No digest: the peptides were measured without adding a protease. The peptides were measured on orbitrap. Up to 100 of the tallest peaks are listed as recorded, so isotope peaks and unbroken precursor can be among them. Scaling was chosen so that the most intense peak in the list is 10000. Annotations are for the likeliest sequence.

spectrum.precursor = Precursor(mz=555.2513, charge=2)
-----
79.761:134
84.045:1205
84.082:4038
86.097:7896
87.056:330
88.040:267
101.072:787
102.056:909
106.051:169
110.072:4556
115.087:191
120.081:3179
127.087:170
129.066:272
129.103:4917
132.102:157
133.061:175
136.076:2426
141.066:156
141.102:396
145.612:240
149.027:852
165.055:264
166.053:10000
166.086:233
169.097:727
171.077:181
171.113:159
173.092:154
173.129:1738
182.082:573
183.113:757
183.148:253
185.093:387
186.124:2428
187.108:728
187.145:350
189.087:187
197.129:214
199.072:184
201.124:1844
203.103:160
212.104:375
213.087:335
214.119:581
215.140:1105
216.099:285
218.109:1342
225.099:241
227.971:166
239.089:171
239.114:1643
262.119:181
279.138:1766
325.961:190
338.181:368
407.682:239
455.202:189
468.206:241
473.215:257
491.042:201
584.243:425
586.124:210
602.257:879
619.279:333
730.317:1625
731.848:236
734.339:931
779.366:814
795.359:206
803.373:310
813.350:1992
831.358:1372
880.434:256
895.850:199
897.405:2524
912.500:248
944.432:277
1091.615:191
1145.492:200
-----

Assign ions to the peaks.
y1 at 166.05; y2 at 279.14; b2 at 239.11; b4 at 473.22; b5 at 602.26; b6 at 730.32; b7 at 831.36; y2-CH4SO at 215.14; y5-H2O at 619.28; b4-H2O at 455.20; b5-H2O at 584.24; b7-H2O at 813.35; a7 at 803.37; immonium E-H2O at 84.05; immonium L/I at 86.10; immonium Q at 101.07; immonium E at 102.06; immonium H at 110.07; immonium F at 120.08

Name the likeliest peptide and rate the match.
HTFSEQTLM[Oxidation], 99%

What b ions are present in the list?
b2, b4, b5, b6 and b7.

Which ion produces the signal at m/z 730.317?
What appears at m/z 730.317 is b6, namely the first 6 residues (HTFSEQ), charge 1+.

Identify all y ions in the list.
y1 and y2.